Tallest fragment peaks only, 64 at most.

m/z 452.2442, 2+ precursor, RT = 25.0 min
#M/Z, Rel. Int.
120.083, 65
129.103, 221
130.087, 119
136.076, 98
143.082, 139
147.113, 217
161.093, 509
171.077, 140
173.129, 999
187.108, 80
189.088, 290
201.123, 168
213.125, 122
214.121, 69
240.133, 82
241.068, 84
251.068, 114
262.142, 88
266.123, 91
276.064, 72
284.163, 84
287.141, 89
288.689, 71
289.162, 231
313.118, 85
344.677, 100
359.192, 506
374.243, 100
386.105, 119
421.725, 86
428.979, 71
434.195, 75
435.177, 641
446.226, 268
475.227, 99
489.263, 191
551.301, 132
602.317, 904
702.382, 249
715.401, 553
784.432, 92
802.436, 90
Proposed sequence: TSLGVSPDK [99%]
PTMs: none
Matched intensity: 61%
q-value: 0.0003
Species: Aspergillus oryzae
Observed mass: 902.474 Da
Matched peaks: 173.129 internal SL-CO, 602.317 y6, 715.401 y7, 161.093 a2, 359.192 b4, 189.088 b2, 446.226 y4, 129.103 y1-H2O, 147.113 y1, 201.123 internal SL, 171.077 b2-H2O, 130.087 y1-NH3, 802.436 y8, 262.142 y2, 284.163 b3-H2O, 187.108 internal VS

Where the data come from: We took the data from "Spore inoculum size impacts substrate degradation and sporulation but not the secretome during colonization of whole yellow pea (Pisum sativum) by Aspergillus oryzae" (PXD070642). Species listed for the study: Lathyrus oleraceus and Aspergillus oryzae RIB40. Sample conditions: material: aqueous extract of colonized pea; time: 7 days; medium: whole yellow pea (solid-state fermentation). Digestion of the proteins employed trypsin. Data were collected on Orbitrap Exploris 480.